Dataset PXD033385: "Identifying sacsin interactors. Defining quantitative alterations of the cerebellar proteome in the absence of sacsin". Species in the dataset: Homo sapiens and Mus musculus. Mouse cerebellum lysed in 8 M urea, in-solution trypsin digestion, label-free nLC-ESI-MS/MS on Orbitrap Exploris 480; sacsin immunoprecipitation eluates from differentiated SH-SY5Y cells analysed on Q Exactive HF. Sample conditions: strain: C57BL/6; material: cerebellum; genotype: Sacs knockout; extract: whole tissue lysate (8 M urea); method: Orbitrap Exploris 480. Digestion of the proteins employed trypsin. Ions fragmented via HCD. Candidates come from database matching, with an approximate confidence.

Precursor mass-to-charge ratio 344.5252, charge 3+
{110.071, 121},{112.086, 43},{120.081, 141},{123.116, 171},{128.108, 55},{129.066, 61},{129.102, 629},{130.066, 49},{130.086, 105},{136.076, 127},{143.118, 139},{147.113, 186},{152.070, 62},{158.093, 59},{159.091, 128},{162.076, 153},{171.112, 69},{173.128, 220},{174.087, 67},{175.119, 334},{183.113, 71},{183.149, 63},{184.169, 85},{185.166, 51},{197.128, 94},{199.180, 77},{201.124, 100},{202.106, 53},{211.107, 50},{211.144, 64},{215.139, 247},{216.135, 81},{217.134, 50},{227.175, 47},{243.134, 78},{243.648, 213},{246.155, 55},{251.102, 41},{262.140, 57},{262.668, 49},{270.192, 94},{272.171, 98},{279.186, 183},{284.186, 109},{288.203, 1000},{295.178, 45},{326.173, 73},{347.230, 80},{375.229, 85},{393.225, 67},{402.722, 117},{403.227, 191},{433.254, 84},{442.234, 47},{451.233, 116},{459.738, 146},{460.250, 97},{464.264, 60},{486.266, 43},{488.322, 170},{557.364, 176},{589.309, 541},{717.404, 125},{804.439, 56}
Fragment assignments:
175.119,y1 +R
288.203,y2 +L
403.227,y3 +D
589.309,y4 +W
717.404,y5 +K
804.439,y6 +S
402.722,y6^2
459.738,y7^2 +N
158.093,y1-NH3
270.192,y2-H2O
451.233,y7-NH3^2
211.107,b2-NH3
112.086,imm R-NH3
159.091,imm W
Shortlist: {"LNSKWDLR": 0.99}
PTMs: none | Calculated mass: 1030.5560 Da | Error: -2.1 ppm | Bonds covered: 7 of 7 | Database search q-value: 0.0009 | Order not shown by the fragments: none